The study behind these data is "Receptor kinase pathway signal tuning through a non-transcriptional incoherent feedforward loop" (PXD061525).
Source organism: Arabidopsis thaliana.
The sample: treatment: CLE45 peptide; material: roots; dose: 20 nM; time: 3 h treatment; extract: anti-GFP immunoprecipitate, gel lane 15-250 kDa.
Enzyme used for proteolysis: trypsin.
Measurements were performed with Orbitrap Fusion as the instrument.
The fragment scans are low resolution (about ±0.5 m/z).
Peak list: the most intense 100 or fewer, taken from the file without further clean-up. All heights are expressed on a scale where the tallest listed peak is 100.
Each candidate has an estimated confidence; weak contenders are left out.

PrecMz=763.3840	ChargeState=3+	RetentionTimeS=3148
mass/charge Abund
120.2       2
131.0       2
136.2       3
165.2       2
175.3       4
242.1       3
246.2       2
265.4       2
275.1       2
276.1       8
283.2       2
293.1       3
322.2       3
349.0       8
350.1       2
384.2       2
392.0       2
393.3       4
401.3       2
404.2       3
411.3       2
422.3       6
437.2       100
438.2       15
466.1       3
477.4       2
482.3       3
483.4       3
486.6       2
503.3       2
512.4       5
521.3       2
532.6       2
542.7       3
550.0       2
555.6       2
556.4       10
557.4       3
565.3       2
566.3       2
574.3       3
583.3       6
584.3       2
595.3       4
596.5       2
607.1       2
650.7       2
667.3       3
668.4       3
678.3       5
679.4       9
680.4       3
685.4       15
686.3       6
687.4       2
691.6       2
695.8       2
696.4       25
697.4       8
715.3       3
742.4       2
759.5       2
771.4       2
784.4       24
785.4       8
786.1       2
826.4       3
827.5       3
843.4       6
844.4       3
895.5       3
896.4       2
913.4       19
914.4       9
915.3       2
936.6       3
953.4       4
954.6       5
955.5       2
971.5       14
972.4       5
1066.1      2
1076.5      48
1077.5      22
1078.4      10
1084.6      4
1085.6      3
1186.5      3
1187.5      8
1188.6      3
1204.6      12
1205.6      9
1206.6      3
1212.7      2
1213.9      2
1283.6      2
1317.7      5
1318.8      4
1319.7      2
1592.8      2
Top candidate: TPANQAIFQLQYEVEYAFR - 0.99
Mods: none; Formula: C106H154N26O31; Precursor mass error: +1.2 ppm; Matched intensity: 56%; Cleavages seen: 14 of 18; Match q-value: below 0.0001; Stretches of unproven order: T1-N4, F18-R19
Interpreted peaks: 136.2 = Imm-Y, 242.1 = a3, 322.2 = y2, 349.0 = b7^2+, 384.2 = b4, 393.3 = y3, 512.4 = b5, 542.7 = b10^2+, 556.4 = y4, 557.4 = y4 isotope, 566.3 = b6-NH3, 583.3 = b6, 584.3 = b6 isotope, 678.3 = b7-H2O, 679.4 = b7-NH3 or b12-H2O^2+, 685.4 = y5, 686.3 = y5 isotope, 696.4 = b7, 697.4 = b7 isotope, 784.4 = y6, 785.4 = y6 isotope, 826.4 = b8-NH3, 843.4 = b8, 895.5 = y7-H2O, 896.4 = y7-H2O isotope, 913.4 = y7, 914.4 = y7 isotope, 971.5 = b9, 972.4 = b9 isotope, 1076.5 = y8, 1077.5 = y8 isotope, 1084.6 = b10, 1085.6 = b10 isotope, 1187.5 = y9-NH3, 1188.6 = y9-NH3 isotope, 1204.6 = y9, 1205.6 = y9 isotope, 1212.7 = b11, 1317.7 = y10, 1318.8 = y10 isotope, 1592.8 = y12